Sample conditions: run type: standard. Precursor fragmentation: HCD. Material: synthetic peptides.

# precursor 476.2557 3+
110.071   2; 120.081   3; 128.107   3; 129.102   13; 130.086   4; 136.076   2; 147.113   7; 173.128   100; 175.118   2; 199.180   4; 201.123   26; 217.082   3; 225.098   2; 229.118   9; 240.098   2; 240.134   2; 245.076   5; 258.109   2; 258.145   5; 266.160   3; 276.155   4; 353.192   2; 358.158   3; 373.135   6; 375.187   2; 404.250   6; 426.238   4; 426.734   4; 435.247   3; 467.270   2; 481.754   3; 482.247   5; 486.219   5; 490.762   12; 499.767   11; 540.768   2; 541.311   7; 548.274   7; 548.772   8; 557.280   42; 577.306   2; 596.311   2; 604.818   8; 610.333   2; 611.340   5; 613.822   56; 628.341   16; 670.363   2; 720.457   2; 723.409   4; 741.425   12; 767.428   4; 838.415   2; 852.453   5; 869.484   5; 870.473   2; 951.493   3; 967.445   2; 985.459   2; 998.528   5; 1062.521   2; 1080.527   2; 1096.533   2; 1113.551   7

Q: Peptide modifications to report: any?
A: No, none.

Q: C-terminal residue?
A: Lysine (K)

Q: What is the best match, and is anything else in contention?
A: SLIDEQLSHKEK (confidence 99%)

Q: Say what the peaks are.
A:
Imm-H	110.071
y(1)-H2O	129.102
y(1)-NH3	130.086
y(1)	147.113
a(2)	173.128
b(2)	201.123
internal DE-CO	217.082
internal SH	225.098
internal ID	229.118
internal EQ-H2O	240.098
internal DE	245.076
internal EQ	258.109
y(2)-H2O	258.145
internal HK	266.160
y(2)	276.155
internal SHK	353.192
internal IDE	358.158
internal DEQ	373.135
y(3)	404.250
y(7)-H2O(2+)	426.238
y(7)-NH3(2+)	426.734
y(7)(2+)	435.247
internal IDEQ	486.219
y(8)-H2O(2+)	490.762
y(8)(2+)	499.767
y(4)	541.311
y(9)-H2O(2+)	548.274
y(9)-NH3(2+)	548.772
y(9)(2+)	557.280
y(10)-H2O(2+)	604.818
y(5)-H2O	610.333
y(10)(2+)	613.822
y(5)	628.341
y(11)(2+)	670.363
y(6)-H2O	723.409
y(6)	741.425
y(7)-NH3	852.453
y(7)	869.484
y(8)	998.528
y(9)-NH3	1096.533
y(9)	1113.551

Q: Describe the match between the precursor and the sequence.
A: The theoretical value, m/z 476.2561, yields a relative error of -0.8 ppm.

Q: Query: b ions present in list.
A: b2.

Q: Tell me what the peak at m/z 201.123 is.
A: m/z 201.123 represents b(2), namely the first 2 residues (SL), charge 1+.

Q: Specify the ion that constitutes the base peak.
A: That's a(2) at m/z 173.128, in other words the first 2 residues (SL), charge 1+, minus CO.